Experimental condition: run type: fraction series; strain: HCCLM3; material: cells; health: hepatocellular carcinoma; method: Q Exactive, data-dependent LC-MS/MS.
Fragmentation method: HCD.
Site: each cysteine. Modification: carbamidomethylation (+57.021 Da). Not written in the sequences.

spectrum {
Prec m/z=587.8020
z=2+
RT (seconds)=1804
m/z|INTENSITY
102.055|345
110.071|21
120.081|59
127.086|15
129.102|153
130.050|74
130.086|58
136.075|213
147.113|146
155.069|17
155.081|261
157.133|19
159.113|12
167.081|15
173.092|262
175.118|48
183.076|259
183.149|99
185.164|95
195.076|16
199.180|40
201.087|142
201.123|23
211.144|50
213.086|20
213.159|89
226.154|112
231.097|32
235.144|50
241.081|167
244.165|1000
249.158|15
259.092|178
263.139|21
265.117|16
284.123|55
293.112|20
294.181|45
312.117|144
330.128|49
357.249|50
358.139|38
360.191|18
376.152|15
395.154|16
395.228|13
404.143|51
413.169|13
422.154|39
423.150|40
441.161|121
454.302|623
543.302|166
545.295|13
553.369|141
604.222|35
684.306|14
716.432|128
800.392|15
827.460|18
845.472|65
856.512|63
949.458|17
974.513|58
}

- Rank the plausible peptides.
  EAEEYVPLPK
Posterior probability: 99%

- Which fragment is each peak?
  y1 at 147.113; y2 at 244.165; y3 at 357.249; y4 at 454.302; y5 at 553.369; y6 at 716.432; y7 at 845.472; y8 at 974.513; b2 at 201.087; b3 at 330.128; y1-18 at 129.102; y1-17 at 130.086; y2-18 at 226.154; y7-18 at 827.460; b2-18 at 183.076; b3-18 at 312.117; b4-18 at 441.161; b5-18 at 604.222; a1 at 102.055; a2 at 173.092; int PL-28 at 183.149; int PL at 211.144; int EE-28 at 231.097; int YV-28 at 235.144; int EE-18 at 241.081; int EE at 259.092; int YV at 263.139; int EY-28 at 265.117; int EY at 293.112; int YVP at 360.191; int EEY-18 at 404.143; int EEY at 422.154; Y immonium at 136.075